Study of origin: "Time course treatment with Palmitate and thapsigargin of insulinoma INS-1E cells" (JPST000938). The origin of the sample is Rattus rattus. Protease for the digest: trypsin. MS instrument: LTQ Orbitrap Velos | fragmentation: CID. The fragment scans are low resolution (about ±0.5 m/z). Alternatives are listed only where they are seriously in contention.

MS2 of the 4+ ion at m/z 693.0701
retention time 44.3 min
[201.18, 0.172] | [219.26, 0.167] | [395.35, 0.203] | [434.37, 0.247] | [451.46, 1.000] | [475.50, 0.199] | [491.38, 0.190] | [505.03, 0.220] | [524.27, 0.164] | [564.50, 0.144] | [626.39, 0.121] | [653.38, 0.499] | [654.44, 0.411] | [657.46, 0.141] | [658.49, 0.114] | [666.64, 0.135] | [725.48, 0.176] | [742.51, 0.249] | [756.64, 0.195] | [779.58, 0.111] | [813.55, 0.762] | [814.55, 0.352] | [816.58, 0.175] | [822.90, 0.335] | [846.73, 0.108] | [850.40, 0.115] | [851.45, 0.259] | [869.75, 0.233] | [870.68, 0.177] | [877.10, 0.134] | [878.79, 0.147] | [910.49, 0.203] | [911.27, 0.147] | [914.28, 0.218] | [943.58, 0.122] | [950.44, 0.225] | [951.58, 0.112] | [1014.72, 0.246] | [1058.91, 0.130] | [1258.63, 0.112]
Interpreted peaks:
- y3, 395.35
- y4, 524.27
- y5, 653.38
- y6, 813.55
- y7, 950.44
- y9^2, 756.64
- y9^3, 505.03
- y11^2, 878.79
- y12^2, 914.28
- y16^3, 779.58
- b1, 434.37
- b2, 491.38
- b4, 725.48
- b5, 943.58
- b8, 1258.63
- b10^2, 910.49
- a3, 626.39
- b6 or y13-NH3^2, 1014.72
- y14^2 or b12^2, 1058.91
- y6 M+1, 814.55
- y7 M+1, 951.58
Best match: (+304.21)-EGYAW(+31.99)AEDK(+304.21)EHC(+57.02)EEYGR
Match confidence: 90%
Elemental formula: C105[13C]14H173N31[15N]2O41S
Matched intensity: 52%
Protein: RNA-splicing ligase RtcB homolog (Rtcb, Q6AYT3)
Residues: 182-198
Neutral mass: 2768.251 Da